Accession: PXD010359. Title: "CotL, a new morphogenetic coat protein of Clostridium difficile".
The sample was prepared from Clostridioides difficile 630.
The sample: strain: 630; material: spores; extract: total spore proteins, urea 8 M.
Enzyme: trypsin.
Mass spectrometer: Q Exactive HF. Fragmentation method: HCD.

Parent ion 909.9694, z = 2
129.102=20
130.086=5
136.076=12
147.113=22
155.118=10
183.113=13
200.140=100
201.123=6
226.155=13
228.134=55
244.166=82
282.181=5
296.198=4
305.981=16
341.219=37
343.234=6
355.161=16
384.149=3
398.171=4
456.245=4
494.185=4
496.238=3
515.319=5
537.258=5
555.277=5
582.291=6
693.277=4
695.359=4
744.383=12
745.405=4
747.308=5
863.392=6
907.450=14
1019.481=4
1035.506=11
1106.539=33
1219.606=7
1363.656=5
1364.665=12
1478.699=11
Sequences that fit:
* NLLDGSIAQYNDTAVPK (low)
* NLLDGSLAQYNDTAVPK (low)
Peak identities for the first candidate:
y1+	147.113
y2+	244.166
y3+	343.234
y5+	515.319
y7+	744.383
y8+	907.450
y9+	1035.506
y10+	1106.539
y14+	1478.699
b2+	228.134
b3+	341.219
b4+	456.245
y1-H2O+	129.102
y1-NH3+	130.086
y2-H2O+	226.155
b5-NH3+	496.238
b6-H2O+	582.291
a2+	200.140
internal SI-H2O	183.113
internal SI	201.123
internal YNDT	494.185
Imm-Y	136.076